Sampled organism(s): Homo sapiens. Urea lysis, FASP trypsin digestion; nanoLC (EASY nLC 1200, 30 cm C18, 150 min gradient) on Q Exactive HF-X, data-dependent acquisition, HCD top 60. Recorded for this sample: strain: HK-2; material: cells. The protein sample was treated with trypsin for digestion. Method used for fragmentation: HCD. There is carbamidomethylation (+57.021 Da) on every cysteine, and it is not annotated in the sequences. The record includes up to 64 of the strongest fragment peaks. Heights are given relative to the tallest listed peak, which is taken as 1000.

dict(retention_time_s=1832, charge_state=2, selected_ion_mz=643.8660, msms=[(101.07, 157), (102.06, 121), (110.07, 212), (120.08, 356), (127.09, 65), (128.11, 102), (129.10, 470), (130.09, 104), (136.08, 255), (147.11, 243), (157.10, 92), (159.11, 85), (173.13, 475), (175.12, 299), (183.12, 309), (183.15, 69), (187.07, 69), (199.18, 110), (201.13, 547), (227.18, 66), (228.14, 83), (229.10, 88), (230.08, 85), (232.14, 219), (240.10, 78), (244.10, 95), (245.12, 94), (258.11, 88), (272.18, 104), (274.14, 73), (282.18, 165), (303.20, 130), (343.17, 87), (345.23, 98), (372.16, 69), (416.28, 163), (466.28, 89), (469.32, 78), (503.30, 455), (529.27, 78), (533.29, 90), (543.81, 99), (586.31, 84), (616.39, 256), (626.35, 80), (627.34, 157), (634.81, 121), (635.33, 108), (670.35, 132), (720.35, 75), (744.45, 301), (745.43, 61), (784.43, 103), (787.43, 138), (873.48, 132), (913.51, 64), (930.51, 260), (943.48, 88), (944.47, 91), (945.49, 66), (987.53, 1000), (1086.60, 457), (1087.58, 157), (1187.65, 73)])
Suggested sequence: VTVGGEQISAIGR
Certainty: very high, 99%
Molecular formula: C54H95N17O19
Precursor error: +14.3 ppm
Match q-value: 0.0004
Protein match: D-aminoacyl-tRNA deacylase 1 (DTD1, Q8TEA8)
Protein's organism: Homo sapiens
Measured neutral mass: 1285.717 Da
Specificity: one end was not made by the enzyme
Order taken from the database: G5-E6, S9-A10
Assignments:
101.07	imm Q
102.06	imm E
129.10	int VG-CO
157.10	int VG
173.13	a2
175.12	y1
183.12	b2-H2O
187.07	int GE
201.13	b2
232.14	y2
240.10	int EQ-H2O
244.10	int GGE
258.11	int EQ
282.18	b3-H2O
345.23	y3
503.30	y5
543.81	y11++
616.39	y6
744.45	y7
784.43	b8
930.51	y9
987.53	y10
1086.60	y11
1187.65	y12